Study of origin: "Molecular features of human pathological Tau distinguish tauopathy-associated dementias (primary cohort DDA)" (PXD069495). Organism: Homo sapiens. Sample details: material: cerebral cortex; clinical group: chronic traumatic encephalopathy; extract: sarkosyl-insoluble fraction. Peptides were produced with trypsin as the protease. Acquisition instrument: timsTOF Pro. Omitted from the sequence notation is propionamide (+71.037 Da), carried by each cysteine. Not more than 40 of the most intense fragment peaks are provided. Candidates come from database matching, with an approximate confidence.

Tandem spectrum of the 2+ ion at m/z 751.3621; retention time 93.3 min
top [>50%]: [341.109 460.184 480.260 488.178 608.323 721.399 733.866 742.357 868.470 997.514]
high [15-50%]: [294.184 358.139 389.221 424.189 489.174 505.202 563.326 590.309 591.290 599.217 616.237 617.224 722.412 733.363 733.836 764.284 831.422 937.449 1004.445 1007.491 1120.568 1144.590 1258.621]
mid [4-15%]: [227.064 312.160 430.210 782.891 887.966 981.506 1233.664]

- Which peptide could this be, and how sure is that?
  QDNFEFIQWFK, 0.99

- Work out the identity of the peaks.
  294.18,y2
480.26,y3
608.32,y4
721.40,y5
868.47,y6
997.51,y7
1144.59,y8
1258.62,y9
358.14,b3
505.20,b4
590.31,y4-H2O
591.29,y4-NH3
227.06,b2-NH3
341.11,b3-NH3
488.18,b4-NH3
616.24,b5-H2O
617.22,b5-NH3
764.28,b6-NH3
1004.45,b8-H2O
742.36,precursor-H2O^2
389.22,FIQ internal
424.19,FEF internal

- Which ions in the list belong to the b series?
  b3 and b4.

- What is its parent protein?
  Microtubule-associated protein RP/EB family member 3 (MAPRE3, Q9UPY8), residues 102 to 112.